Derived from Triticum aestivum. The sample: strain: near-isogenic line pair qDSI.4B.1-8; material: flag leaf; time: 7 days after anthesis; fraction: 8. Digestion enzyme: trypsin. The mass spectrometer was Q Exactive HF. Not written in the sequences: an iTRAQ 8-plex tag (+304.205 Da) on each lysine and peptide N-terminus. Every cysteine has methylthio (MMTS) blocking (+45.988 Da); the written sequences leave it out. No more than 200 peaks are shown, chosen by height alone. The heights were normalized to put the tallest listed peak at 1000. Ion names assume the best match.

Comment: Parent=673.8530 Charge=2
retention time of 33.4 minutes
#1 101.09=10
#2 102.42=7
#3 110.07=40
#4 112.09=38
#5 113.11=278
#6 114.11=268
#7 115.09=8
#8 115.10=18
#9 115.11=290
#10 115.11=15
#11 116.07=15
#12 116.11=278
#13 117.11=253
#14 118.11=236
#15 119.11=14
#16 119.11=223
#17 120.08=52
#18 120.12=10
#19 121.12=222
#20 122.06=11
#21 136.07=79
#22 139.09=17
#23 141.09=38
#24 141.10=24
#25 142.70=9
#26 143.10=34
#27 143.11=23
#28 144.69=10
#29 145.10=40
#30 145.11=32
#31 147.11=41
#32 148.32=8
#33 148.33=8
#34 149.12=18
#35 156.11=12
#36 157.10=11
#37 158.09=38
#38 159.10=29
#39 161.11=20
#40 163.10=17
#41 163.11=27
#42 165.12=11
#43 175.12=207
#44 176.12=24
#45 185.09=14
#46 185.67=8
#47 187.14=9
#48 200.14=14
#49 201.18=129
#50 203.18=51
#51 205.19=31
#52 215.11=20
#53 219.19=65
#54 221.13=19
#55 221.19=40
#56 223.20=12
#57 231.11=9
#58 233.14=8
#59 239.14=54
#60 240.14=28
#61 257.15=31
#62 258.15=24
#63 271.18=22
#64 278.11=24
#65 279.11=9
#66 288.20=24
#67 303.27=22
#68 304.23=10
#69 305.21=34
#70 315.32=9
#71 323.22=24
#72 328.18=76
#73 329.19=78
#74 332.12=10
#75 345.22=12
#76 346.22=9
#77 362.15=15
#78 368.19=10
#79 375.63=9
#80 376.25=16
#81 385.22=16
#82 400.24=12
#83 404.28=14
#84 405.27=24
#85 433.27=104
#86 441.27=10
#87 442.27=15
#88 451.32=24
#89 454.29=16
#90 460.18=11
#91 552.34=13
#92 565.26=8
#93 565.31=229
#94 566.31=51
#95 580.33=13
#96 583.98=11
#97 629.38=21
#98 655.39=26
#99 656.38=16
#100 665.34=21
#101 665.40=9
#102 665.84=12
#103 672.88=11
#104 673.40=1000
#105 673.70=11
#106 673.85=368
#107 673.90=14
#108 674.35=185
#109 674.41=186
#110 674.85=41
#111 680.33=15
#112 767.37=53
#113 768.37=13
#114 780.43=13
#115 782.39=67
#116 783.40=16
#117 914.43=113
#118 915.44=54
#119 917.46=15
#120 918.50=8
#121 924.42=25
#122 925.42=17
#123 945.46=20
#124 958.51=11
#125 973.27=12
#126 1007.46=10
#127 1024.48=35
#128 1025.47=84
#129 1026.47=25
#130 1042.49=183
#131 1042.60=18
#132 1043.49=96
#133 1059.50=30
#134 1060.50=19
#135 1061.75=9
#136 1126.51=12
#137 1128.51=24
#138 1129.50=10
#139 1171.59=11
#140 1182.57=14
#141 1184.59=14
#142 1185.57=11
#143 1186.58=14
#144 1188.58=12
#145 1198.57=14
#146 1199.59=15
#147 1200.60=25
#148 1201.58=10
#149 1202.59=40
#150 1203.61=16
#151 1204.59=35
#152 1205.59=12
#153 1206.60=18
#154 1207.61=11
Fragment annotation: 175.12 -> y1 +R, 288.20 -> y2 +I, 565.31 -> y4 +YN, 680.33 -> y5 +D, 767.37 -> y6 +S, 914.43 -> y7 +F, 433.27 -> b1 +Q, 580.33 -> b2 +F, 782.39 -> b4 +SD, 945.46 -> b5 +Y, 1059.50 -> b6 +N, 158.09 -> y1-NH3, 271.18 -> y2-NH3, 385.22 -> y3-NH3, 405.27 -> a1, 552.34 -> a2, 917.46 -> a5, 665.34 -> prec-NH3++, 673.85 -> prec++, 112.09 -> R-NH3 immonium, 136.07 -> Y immonium, 305.21 -> intact tag, 113.11 -> tag reporter, 114.11 -> tag reporter, 115.10 -> tag reporter, 115.11 -> tag reporter, 115.11 -> tag reporter, 116.11 -> tag reporter, 117.11 -> tag reporter, 118.11 -> tag reporter, 119.11 -> tag reporter, 119.11 -> tag reporter, 120.12 -> tag reporter, 121.12 -> tag reporter, 176.12 -> y1 isotope, 566.31 -> y4 isotope, 665.84 -> prec-NH3++ isotope, 674.35 -> prec++ isotope, 674.85 -> prec++ 2nd isotope, 768.37 -> y6 isotope, 783.40 -> b4 isotope, 915.44 -> y7 isotope, 1060.50 -> b6 isotope
Peptide: QFSDYNIR
ID confidence: very strong, 99%
Calculated monoisotopic mass: 1345.6933 Da | Precursor error: -1.4 ppm | Backbone bonds with an ion: 7 of 7 | From protein: Complex 1 LYR protein domain-containing protein (CFC21_051658, A0A9R1G8S1) | Protein positions: 24-31 | Organism: Triticum aestivum | Order not fixed by the main ion series: none